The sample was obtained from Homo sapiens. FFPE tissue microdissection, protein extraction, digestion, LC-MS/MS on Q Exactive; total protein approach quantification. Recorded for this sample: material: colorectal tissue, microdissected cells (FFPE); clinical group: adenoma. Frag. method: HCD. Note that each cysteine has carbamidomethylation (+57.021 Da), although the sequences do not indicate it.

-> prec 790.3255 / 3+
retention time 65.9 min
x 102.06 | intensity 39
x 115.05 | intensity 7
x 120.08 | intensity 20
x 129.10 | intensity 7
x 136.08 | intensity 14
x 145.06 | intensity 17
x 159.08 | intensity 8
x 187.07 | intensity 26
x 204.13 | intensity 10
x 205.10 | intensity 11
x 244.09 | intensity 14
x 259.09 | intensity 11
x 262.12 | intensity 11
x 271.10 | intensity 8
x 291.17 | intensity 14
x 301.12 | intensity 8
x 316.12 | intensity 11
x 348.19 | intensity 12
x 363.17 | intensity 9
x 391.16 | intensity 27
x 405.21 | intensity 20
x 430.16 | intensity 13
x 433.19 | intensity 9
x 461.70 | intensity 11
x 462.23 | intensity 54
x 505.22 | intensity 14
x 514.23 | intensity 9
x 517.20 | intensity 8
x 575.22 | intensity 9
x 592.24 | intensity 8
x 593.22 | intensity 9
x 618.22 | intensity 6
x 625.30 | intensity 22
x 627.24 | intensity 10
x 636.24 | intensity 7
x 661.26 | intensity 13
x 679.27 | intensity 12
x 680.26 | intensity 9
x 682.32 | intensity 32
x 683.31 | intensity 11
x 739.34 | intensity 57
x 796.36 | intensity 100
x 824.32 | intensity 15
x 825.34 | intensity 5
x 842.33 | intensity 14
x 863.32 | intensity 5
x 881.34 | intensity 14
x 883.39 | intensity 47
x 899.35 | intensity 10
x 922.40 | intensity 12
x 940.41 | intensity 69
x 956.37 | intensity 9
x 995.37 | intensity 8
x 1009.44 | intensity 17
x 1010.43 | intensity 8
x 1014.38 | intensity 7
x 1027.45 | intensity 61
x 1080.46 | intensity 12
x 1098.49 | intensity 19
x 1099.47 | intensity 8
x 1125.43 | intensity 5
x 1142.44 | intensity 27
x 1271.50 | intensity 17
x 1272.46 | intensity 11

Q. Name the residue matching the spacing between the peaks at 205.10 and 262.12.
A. The gap amounts to 57.02; the matching residue is glycine (G) at residue mass 57.02.

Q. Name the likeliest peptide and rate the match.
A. {"FGGESGGSYGGGEEASGSGGGYGGGSGK": "very high, 99%"}

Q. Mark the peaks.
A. [(204.13, "y2"), (291.17, "y3"), (348.19, "y4"), (405.21, "y5"), (462.23, "y6"), (625.30, "y7"), (682.32, "y8"), (739.34, "y9"), (796.36, "y10"), (883.39, "y11"), (940.41, "y12"), (1027.45, "y13"), (514.23, "y13++"), (1098.49, "y14"), (205.10, "b2"), (262.12, "b3"), (391.16, "b4"), (592.24, "b7"), (679.27, "b8"), (842.33, "b9"), (899.35, "b10"), (956.37, "b11"), (1142.44, "b13"), (1271.50, "b14"), (129.10, "y1-H2O"), (433.19, "y11-H2O++"), (922.40, "y12-H2O"), (461.70, "y12-H2O++"), (1009.44, "y13-H2O"), (1010.43, "y13-NH3"), (505.22, "y13-H2O++"), (1080.46, "y14-H2O"), (517.20, "b6-H2O"), (661.26, "b8-H2O"), (824.32, "b9-H2O"), (881.34, "b10-H2O"), (363.17, "a4"), (115.05, "internal-GG"), (145.06, "internal-SG"), (159.08, "internal-AS"), (187.07, "internal-GE"), (244.09, "internal-GGE"), (259.09, "internal-EE"), (301.12, "internal-GGGE"), (316.12, "internal-GEE"), (102.06, "Imm-E"), (120.08, "Imm-F"), (136.08, "Imm-Y")]

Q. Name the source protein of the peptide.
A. Keratin, type I cytoskeletal 9 (KRT9, P35527), residues 592 to 619.

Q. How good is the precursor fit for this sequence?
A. That is an error of +3.0 ppm, since the calculated m/z is 790.3231.